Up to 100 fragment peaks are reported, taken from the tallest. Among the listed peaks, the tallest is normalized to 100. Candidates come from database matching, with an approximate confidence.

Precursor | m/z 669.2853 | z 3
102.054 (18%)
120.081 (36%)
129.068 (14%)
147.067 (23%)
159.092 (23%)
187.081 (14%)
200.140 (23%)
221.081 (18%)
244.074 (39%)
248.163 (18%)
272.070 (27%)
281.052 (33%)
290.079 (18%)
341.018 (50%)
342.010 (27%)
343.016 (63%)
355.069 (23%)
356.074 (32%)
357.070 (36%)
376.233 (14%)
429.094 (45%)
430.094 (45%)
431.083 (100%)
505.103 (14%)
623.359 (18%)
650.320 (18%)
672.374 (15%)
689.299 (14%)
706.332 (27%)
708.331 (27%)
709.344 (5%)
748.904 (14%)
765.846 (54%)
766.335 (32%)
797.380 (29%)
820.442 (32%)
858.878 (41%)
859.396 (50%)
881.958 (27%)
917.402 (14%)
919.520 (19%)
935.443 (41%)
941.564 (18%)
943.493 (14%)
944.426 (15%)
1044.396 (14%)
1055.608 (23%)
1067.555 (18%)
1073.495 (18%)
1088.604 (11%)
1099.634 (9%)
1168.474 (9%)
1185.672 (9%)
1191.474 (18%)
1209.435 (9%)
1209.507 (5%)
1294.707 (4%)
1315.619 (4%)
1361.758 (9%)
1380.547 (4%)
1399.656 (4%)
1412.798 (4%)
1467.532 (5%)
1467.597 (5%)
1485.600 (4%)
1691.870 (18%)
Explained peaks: a1+ at 102.054; imm F at 120.081; imm W at 159.092; y2+ at 248.163; b2-H2O+ at 272.070; b2+ at 290.079; y5+ at 650.320; y11++ at 708.331; y12++ at 765.846; y6+ at 797.380; y13++ at 858.878; b8-H2O+ at 1044.396; y8+ at 1073.495; b9-H2O+ at 1191.474; b11+ at 1485.600
Hits: {"EC[Carbamidomethyl]WDARDEFFEC[Carbamidomethyl]LTK": "99%"}
Share of listed intensity explained: 25%
Cleavages seen: 8 of 14
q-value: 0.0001
Observed mass: 2004.834 Da

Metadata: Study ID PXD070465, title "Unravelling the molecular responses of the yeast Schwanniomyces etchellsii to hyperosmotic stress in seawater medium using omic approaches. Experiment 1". The sample: organism: Schwanniomyces etchellsii; strain: CECT 11406; material: yeast cells. Digestion of the proteins employed trypsin. Which instrument? TripleTOF 6600+.